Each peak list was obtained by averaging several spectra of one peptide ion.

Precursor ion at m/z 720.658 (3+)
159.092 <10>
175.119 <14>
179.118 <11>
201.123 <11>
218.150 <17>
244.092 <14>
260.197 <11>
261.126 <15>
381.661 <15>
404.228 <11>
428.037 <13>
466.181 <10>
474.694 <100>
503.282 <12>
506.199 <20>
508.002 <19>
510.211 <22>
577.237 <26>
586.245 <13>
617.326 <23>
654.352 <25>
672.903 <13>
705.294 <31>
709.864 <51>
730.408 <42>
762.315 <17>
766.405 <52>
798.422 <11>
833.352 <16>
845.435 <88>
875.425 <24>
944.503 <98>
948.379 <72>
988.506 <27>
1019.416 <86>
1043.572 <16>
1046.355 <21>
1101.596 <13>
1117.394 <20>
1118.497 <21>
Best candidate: (+42.01)-S(+79.97)EQHAQGADAVVDLNNELK (prob. 99%)
Calculated mass: 2158.9532 Da | Protein match: Lysine--tRNA ligase (lysS, P0A8N3) | Residues whose order the peaks leave open: S1-D9, N16-E17, L18-K19
What each peak is: internal NE = 244.09 | y2 = 260.20 | b7-H3PO4 2+ = 381.66 | b9-H3PO4 2+ = 474.69 | y4 = 503.28 | b4-H3PO4 = 506.20 | b10-H3PO4 2+ = 510.21 | b5-H3PO4 = 577.24 | y5 = 617.33 | b6-H3PO4 = 705.29 | y6 = 730.41 | b7-H3PO4 = 762.32 | b8-H3PO4 = 833.35 | y7 = 845.44 | y8 = 944.50 | b9-H3PO4 = 948.38 | b10-H3PO4 = 1019.42 | y9 = 1043.57 | b9 = 1046.36 | b10 = 1117.39

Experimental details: The analysed material came from Escherichia coli. Note that fragmentation was by HCD.